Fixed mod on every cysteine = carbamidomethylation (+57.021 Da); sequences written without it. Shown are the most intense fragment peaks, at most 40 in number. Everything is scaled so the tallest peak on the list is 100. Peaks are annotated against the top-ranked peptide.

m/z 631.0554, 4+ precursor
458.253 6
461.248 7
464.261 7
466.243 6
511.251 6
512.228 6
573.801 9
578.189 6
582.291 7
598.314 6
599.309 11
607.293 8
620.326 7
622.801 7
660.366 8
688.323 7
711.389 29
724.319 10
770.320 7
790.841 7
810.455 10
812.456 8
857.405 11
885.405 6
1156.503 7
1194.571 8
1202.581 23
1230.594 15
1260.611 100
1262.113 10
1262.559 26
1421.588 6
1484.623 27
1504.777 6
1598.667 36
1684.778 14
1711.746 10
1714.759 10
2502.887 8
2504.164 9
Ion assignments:
1598.667 → b14
711.389 → y6
1484.623 → b13
1711.746 → b15
810.455 → y7
582.291 → b5
461.248 → y4
598.314 → y5
Likeliest peptide: M(ox)LPE(-h2o)LFQCHGSADNLVLHAWGK
Confidence: outside chance, 15%
Also possible: MLP(ox)E(-h2o)LFQCHGSADNLVLHAWGK (outside chance, 10%); M(ox)LPELFQCHGS(-h2o)ADNLVLHAWGK (outside chance, 5%)

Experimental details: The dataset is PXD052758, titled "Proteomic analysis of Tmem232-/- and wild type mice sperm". Sample origin: Mus musculus. Recorded for this sample: material: sperm from caudal epididymis; time: 8 weeks old; multiplexed genotypes: Tmem232 knockout and wild type. Enzymatic digestion was performed using trypsin. Recorded on timsTOF Pro. Peaks come from MaxQuant's processed lists, in which most multiply charged fragments are given as 1+.